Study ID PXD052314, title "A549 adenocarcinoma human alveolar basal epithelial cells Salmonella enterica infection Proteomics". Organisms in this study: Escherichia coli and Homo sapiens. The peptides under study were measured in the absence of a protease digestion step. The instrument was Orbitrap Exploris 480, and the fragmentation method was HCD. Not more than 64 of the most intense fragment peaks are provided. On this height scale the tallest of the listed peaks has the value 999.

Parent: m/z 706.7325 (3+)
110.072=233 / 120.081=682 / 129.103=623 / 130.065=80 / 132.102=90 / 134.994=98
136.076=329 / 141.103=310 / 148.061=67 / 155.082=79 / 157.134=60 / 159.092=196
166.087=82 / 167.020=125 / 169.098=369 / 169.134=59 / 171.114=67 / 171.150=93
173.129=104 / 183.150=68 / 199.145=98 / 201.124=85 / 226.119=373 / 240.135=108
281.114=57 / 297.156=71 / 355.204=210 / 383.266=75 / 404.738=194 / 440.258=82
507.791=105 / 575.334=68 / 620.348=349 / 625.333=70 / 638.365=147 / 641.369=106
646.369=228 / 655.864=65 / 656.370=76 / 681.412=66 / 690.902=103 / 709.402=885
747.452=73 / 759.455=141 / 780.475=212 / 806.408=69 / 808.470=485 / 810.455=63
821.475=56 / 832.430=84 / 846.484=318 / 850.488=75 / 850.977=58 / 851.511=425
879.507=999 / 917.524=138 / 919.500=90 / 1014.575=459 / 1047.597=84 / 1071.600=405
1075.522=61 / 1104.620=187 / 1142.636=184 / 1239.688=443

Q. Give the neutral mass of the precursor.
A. The neutral mass is 2117.176 Da, from (m/z − 1.00728) × 3.

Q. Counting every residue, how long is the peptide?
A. Residue count: 21.

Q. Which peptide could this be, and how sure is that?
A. ARELPAAVAPAGPASLARWTL - firm, 99%

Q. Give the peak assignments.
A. [(879.507, "b9"), (709.402, "b7"), (808.470, "b8"), (1014.575, "y9"), (1239.688, "y12"), (851.511, "a9"), (1071.600, "y10"), (226.119, "internal PAG"), (169.098, "internal PA"), (620.348, "y12^2+"), (846.484, "y7"), (141.103, "internal PA-CO"), (646.369, "y5"), (780.475, "a8"), (355.204, "b7^2+"), (159.092, "imm(W)"), (404.738, "b8^2+"), (1104.620, "b12"), (1142.636, "y11"), (638.365, "b6"), (759.455, "y6"), (917.524, "y8"), (240.135, "internal PAA"), (507.791, "y9^2+"), (173.129, "internal SL-CO"), (132.102, "y1"), (201.124, "internal SL"), (1047.597, "b11"), (440.258, "b9^2+"), (155.082, "internal GP"), (656.370, "y13^2+ isotope"), (850.488, "b18^2+"), (297.156, "internal APAG"), (575.334, "y4"), (171.114, "internal AV"), (655.864, "y13^2+")]